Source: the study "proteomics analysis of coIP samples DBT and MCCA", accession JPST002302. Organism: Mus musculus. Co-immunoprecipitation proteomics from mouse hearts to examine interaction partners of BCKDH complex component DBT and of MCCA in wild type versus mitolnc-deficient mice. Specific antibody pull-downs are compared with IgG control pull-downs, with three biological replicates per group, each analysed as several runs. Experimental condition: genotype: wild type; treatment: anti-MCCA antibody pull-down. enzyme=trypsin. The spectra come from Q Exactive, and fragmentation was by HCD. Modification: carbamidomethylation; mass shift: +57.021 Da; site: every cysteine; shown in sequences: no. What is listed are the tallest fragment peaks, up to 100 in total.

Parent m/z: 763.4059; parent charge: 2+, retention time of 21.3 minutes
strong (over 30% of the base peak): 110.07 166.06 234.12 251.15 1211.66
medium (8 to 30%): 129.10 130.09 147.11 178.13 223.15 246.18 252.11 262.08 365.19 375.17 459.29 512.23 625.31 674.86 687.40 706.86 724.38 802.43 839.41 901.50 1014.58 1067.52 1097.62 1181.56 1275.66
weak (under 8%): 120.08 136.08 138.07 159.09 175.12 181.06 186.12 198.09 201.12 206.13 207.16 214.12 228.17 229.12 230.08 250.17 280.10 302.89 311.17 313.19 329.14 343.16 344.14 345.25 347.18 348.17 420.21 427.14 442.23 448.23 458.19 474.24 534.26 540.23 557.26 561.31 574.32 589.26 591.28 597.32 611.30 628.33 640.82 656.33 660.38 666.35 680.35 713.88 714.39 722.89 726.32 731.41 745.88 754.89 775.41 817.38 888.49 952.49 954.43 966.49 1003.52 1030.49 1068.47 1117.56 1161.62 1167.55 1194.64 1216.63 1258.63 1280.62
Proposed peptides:
  LHNM(ox)IVDLDNVVK	99%
Modifications: oxidation on M4 | Formula: C66H112N18O21S | Calculated mass: 1524.7970 Da | Intensity explained: 78% | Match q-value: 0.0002 | Source protein: MICOS complex subunit Mic60 (Immt, Q8CAQ8) | Protein positions: 330-342 | Taxon: Mus musculus | Observed mass: 1524.797 Da | Order not fixed by the main ion series: none
Explained peaks: 251.15 -> b2; 110.07 -> imm(H); 1211.66 -> y11-CH4SO; 246.18 -> y2; 223.15 -> a2; 147.11 -> y1; 706.86 -> y12++; 365.19 -> b3; 901.50 -> y8; 1275.66 -> y11; 459.29 -> y4; 129.10 -> y1-H2O; 1181.56 -> b10; 687.40 -> y6; 512.23 -> b4; 1014.58 -> y9; 802.43 -> y7; 839.41 -> b7; 674.86 -> y12-CH4SO++; 625.31 -> b5; 130.09 -> y1-NH3; 724.38 -> b6; 262.08 -> internal NM(ox); 1097.62 -> y10-CH4SO; 1067.52 -> b9; 375.17 -> internal NM(ox)I; 252.11 -> internal HN; 574.32 -> y5; 597.32 -> a5; 1161.62 -> y10; 1280.62 -> b11; 731.41 -> prec-CH4SO++; 448.23 -> b4-CH4SO; 952.49 -> b8; 347.18 -> b3-H2O; 229.12 -> internal DL; 345.25 -> y3; 1216.63 -> b11-CH4SO; 230.08 -> internal DN; 344.14 -> internal DLD; 534.26 -> b9++; 1003.52 -> b9-CH4SO; 1117.56 -> b10-CH4SO; 343.16 -> internal LDN; 458.19 -> internal DLDN; 348.17 -> b3-NH3; 214.12 -> internal NV; 561.31 -> b5-CH4SO; 201.12 -> internal DL-CO; 228.17 -> y2-H2O; 474.24 -> internal NM(ox)IV; 640.82 -> b11++; 775.41 -> b7-CH4SO; 420.21 -> b7++; 754.89 -> prec-NH3++; 1258.63 -> y11-NH3; 329.14 -> internal DNV; 591.28 -> b10++; 442.23 -> internal LDNV; 888.49 -> b8-CH4SO; 313.19 -> internal NVV; 660.38 -> b6-CH4SO; 186.12 -> internal NV-CO